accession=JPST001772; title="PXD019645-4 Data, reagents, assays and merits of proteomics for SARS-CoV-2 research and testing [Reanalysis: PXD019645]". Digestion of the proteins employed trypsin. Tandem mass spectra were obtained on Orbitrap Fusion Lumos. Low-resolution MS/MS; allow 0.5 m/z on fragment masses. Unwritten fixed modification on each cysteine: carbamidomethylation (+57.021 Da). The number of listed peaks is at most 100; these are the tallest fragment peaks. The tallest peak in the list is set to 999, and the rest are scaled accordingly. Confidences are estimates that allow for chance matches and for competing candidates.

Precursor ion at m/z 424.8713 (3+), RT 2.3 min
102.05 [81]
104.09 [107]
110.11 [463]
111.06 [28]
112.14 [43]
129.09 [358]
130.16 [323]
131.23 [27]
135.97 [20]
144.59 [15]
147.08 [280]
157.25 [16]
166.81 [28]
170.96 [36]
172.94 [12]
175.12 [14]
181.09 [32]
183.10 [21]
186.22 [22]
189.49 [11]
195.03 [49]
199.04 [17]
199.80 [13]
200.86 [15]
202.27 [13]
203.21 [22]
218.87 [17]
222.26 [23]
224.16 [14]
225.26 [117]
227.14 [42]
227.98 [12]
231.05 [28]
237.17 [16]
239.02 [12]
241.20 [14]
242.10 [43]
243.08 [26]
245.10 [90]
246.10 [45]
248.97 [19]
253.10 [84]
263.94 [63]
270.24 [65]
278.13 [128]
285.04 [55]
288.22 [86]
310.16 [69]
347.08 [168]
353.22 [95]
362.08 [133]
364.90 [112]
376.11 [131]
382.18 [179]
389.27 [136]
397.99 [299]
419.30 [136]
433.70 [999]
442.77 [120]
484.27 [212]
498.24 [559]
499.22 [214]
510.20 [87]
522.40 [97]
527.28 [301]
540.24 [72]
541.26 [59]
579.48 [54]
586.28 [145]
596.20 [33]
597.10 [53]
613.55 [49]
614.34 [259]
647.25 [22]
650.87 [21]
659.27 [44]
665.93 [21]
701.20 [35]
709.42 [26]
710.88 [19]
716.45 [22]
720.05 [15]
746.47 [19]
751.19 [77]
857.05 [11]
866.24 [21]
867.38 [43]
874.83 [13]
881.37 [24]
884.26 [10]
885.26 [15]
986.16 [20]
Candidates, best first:
  RLQESHDEMK (confidence 99%)
PTMs: none
Mass error: -0.6 ppm
Intensity explained: 47%
Backbone bonds with an ion: 7 of 9
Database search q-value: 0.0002
Neutral mass: 1271.592 Da
Order not fixed by the main ion series: R1-L2, Q3-E4
Identified fragments:
y1 147.08
y2 278.13
y4 522.40
y5 659.27
b2 270.24
b4 527.28
b5 614.34
b7^2 433.70
b8^2 498.24
b4-NH3 510.20
a2 242.10
a1 or y1-H2O 129.09
b6^2 or b9^3 376.11
imm(M) 104.09
imm(H) 110.11